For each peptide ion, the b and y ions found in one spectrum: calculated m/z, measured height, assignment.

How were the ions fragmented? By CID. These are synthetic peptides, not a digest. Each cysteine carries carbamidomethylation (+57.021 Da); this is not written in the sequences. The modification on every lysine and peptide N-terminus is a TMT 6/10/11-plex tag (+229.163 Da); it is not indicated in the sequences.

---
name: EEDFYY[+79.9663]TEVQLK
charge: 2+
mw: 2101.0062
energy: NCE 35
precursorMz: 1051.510
MZ: [359.213,376.276,488.255,489.360,603.282,617.418,716.487,750.351,845.529,913.414,946.577,1156.444,1189.607,1257.491,1352.670,1386.534,1485.602,1499.739,1613.661,1614.765,1726.745,1743.808]
I: [9,26,16,21,100,21,19,21,10,20,19,12,14,4,18,19,20,69,17,21,17,3]
ann: ["b_1","y_1","b_2","y_2","b_3","y_3","y_4","b_4","y_5","b_5","y_6","b_6","y_7","b_7","y_8","b_8","b_9","y_9","b_10","y_10","b_11","y_11"]

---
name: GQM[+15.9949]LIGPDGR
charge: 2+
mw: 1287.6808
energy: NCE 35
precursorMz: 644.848
MZ: [232.140,287.192,347.167,415.250,444.220,501.242,501.755,562.286,614.326,675.370,727.410,788.454,845.475,874.445,942.528,1002.504,1057.555,1114.576]
I: [100,3,2,6,5,18,5,7,20,8,4,31,8,2,2,1,93,3]
ann: ["y_2","b_1","y_3","b_2","y_4","y_5","y_9++","b_3","y_6","b_4","y_7","b_5","b_6","y_8","b_7","y_9","b_8","b_9"]

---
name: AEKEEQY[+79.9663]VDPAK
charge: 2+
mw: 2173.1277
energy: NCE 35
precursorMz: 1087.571
MZ: [376.276,430.250,447.313,544.366,659.393,758.461,787.508,815.892,872.950,916.550,937.471,1001.491,1045.593,1173.652,1387.634,1416.681,1515.750,1630.777,1744.892,1798.866]
I: [13,2,2,90,4,2,4,6,2,9,1,2,10,3,1,3,6,100,1,3]
ann: ["y_1","b_2","y_2","y_3","y_4","y_5","b_3","b_9++","y_10++","b_4","y_11++","y_6","b_5","b_6","y_9","b_7","b_8","b_9","y_10","b_11"]

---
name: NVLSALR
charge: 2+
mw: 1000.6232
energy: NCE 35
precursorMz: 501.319
MZ: [175.119,288.203,344.213,359.240,443.282,446.272,556.366,559.356,643.398,658.425,714.435,827.519]
I: [37,3,30,3,36,11,34,31,36,28,100,59]
ann: ["y_1","y_2","b_1","y_3","b_2","y_4","b_3","y_5","b_4","y_6","b_5","b_6"]

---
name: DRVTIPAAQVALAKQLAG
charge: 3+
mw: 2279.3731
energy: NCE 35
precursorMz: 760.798
MZ: [407.753,491.798,527.316,591.346,600.367,640.880,676.398,732.940,733.948,745.477,768.459,814.498,816.514,929.598,947.088,968.599,982.588,1000.635,1011.117,1053.625,1099.704,1181.684,1280.752]
I: [2,2,7,33,2,38,100,67,11,20,13,5,27,18,36,2,2,22,15,5,5,4,4]
ann: ["b_5++","b_7++","b_8++","b_9++","b_3","b_10++","b_11++","b_12++","y_13++","y_5","b_13++","b_5","y_6","y_7","b_14++","y_17++","b_7","y_8","b_15++","b_8","y_9","b_9","b_10"]

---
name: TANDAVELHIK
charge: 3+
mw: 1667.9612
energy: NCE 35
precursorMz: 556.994
MZ: [313.713,331.218,370.255,376.276,402.255,434.776,484.311,489.360,516.298,519.829,577.343,590.812,626.419,631.325,634.364,647.354,669.883,702.362,739.503,801.430,868.545,930.473,1043.557]
I: [42,2,22,84,1,5,4,100,2,18,9,74,59,34,2,34,2,37,10,19,6,44,37]
ann: ["y_3++","b_1","y_4++","y_1","b_2","y_5++","y_6++","y_2","b_3","y_7++","y_8++","b_9++","y_3","b_4","y_9++","b_10++","y_10++","b_5","y_4","b_6","y_5","b_7","b_8"]

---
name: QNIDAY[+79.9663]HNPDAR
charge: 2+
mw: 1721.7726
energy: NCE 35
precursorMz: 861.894
MZ: [246.156,358.229,458.236,472.272,569.719,572.279,576.258,585.356,626.261,633.279,683.283,700.383,709.338,739.319,771.420,774.838,952.367,1014.450,1023.404,1138.431,1151.508,1251.515,1265.551,1362.604,1365.558,1477.631,1548.668]
I: [15,9,18,12,2,12,3,15,2,5,6,100,12,8,13,8,9,10,68,21,11,7,29,2,8,57,8]
ann: ["y_2","b_1","y_4","b_2","y_9++","y_5","b_7++","b_3","y_10++","b_8++","y_11++","b_4","y_6","b_10++","b_5","b_11++","y_7","b_6","y_8","y_9","b_7","y_10","b_8","b_9","y_11","b_10","b_11"]

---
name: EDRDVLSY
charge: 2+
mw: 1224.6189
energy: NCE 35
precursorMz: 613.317
MZ: [182.081,269.113,359.213,373.188,376.701,382.197,422.722,434.214,474.240,479.264,481.266,522.780,596.293,630.341,745.368,752.394,844.436,867.421,957.520,1044.552]
I: [3,8,7,42,2,1,11,4,21,22,1,100,14,1,4,17,3,9,7,3]
ann: ["y_1","y_2","b_1","b_4++","y_6++","y_3","b_5++","y_7++","b_2","b_6++","y_4","b_7++","y_5","b_3","b_4","y_6","b_5","y_7","b_6","b_7"]